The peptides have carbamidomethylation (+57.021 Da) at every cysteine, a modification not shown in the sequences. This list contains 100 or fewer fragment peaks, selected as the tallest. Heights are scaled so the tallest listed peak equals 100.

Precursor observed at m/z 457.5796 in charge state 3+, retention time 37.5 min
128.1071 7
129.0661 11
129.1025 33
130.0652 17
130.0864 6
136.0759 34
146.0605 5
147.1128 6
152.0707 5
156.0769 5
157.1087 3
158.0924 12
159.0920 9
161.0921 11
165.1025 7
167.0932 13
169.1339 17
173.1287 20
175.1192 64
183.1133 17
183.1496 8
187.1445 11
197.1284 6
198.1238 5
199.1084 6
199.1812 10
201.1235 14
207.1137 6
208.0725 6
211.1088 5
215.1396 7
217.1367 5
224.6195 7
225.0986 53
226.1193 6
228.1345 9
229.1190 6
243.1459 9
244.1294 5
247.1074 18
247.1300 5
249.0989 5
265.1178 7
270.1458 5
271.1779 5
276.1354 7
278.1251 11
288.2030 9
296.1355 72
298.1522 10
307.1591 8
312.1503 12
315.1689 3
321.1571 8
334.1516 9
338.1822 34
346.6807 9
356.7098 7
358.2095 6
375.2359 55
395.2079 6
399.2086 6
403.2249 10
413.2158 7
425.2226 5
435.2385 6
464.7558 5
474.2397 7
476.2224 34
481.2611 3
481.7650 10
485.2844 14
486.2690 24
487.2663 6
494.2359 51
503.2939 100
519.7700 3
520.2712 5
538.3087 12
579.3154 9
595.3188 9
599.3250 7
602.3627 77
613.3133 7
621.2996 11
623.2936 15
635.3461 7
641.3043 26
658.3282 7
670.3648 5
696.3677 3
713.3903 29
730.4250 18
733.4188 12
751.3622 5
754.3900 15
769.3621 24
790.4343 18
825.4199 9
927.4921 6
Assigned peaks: 503.2939: y4; 602.3627: y5; 296.1355: b3; 175.1192: y1; 375.2359: y3; 225.0986: b2; 494.2359: b5; 476.2224: b5-H2O; 713.3903: y6-NH3; 641.3043: b6; 486.2690: y4-NH3; 769.3621: b7; 173.1287: int SI-CO; 730.4250: y6; 183.1133: int SI-H2O; 623.2936: b6-H2O; 201.1235: int SI; 485.2844: y4-H2O; 312.1503: b6-H2O++; 158.0924: y1-NH3; 278.1251: b3-H2O; 228.1345: int QV; 243.1459: y4-H2O++; 288.2030: y2; 321.1571: b6++; 613.3133: a6; 276.1354: int FQ; 356.7098: y6-H2O++; 199.1084: int PT; 358.2095: y3-NH3; 271.1779: y2-NH3; 270.1458: int APT; 481.2611: y8-NH3++; 315.1689: int VQS; 157.1087: y1-H2O
Call: SHAPTFQVQSIR
How sure: 0.99
PTMs: none | Calculated monoisotopic mass: 1369.7102 Da | Mass error: +4.9 ppm | Share of listed intensity explained: 58% | Backbone bonds with an ion: 9 of 11 | Species: Homo sapiens | Neutral mass: 1369.717 Da

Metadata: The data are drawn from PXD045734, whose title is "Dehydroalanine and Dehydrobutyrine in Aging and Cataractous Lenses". The biological material was derived from Homo sapiens. Sample details: material: lens fiber cells; extract: urea-insoluble fraction; lens region: inner nucleus. The protease used was trypsin. Spectra from Q Exactive, fragmentation method HCD.